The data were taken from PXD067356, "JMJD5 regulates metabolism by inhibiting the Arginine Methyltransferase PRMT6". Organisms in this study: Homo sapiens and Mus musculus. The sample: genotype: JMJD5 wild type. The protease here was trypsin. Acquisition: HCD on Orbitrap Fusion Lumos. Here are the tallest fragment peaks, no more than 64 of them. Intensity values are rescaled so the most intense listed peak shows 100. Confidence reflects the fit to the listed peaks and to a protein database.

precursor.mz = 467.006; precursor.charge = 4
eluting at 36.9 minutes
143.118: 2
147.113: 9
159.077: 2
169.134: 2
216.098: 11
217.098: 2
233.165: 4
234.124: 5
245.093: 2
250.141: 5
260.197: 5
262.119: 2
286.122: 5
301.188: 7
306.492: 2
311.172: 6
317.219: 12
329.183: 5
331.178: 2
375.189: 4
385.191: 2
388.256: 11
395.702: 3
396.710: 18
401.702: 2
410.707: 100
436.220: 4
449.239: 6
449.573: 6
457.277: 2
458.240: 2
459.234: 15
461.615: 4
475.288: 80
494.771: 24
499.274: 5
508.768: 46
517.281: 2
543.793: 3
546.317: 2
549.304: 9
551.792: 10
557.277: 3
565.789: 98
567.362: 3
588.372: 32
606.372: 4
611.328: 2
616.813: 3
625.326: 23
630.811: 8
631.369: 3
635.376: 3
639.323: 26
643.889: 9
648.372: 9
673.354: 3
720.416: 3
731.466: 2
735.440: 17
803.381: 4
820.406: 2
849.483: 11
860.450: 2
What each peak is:
- y1, 147.113
- y2, 260.197
- y3, 317.219
- y4, 388.256
- y5, 475.288
- y6, 588.372
- y7, 735.440
- y8, 849.483
- b4, 499.274
- b4²⁺, 250.141
- b6²⁺, 375.189
- b7, 820.406
- b7²⁺, 410.707
- b8²⁺, 459.234
- b8³⁺, 306.492
- b9²⁺, 508.768
- b10²⁺, 565.789
- b11²⁺, 639.323
- y5-H2O, 457.277
- b7-NH3, 803.381
- b7-H2O²⁺, 401.702
- b10-NH3²⁺, 557.277
- b11-NH3²⁺, 630.811
- SA internal, 159.077
- SAG internal, 216.098
- NF-CO internal, 234.124
- NF internal, 262.119
- PVN internal, 311.172
- ISAG internal, 329.183
- PVNF internal, 458.240
Interpretation: RARDYSAPVNFISAGLK (confident, 99%)
Matched intensity: 74%; Bonds covered: 12 of 16; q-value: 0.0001; Precursor neutral mass: 1863.995 Da; Order taken from the database: R1-D4, Y5-S6